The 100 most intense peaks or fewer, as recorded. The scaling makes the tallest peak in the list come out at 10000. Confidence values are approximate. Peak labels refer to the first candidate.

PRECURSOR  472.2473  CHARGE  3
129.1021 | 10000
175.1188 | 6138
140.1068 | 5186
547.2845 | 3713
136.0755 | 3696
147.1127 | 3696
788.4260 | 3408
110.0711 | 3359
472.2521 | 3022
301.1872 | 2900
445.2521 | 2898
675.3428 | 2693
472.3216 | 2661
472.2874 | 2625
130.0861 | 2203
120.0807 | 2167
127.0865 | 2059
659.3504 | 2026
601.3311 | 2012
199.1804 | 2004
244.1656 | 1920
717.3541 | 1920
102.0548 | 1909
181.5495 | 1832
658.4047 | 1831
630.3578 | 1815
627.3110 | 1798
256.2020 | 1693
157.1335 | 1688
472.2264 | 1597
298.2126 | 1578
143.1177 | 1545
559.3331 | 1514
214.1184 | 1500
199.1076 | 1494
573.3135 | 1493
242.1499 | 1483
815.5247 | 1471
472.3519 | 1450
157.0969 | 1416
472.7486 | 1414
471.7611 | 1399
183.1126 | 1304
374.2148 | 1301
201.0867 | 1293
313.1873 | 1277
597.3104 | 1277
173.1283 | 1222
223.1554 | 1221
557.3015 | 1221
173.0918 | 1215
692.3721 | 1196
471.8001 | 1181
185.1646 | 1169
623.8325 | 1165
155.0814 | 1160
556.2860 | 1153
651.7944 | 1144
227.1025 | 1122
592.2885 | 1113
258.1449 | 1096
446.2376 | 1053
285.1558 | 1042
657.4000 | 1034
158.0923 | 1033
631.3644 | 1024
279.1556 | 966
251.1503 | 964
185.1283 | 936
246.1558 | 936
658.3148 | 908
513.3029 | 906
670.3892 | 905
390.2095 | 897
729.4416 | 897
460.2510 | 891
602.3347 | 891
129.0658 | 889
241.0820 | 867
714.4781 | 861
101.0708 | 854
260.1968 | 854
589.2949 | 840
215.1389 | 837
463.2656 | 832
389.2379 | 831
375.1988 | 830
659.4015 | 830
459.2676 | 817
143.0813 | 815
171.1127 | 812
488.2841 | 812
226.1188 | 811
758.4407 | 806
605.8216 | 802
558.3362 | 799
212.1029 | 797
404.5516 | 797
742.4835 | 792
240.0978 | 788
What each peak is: 175.12 y1, 246.16 y2, 374.21 y3, 445.25 y4, 573.31 y5, 298.21 b2, 513.30 b4, 158.09 y1-NH3, 556.29 y5-NH3, 101.07 Imm-Q, 102.05 Imm-E
Potential peptides:
1) LK[Propionyl]QSAEEQAQAR - 0.40

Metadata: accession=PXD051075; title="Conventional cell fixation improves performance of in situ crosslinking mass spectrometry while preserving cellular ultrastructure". Species listed for the study: Escherichia coli and Homo sapiens. Protease for the digest: trypsin. Precursors were fragmented using HCD; instrument: Orbitrap Eclipse.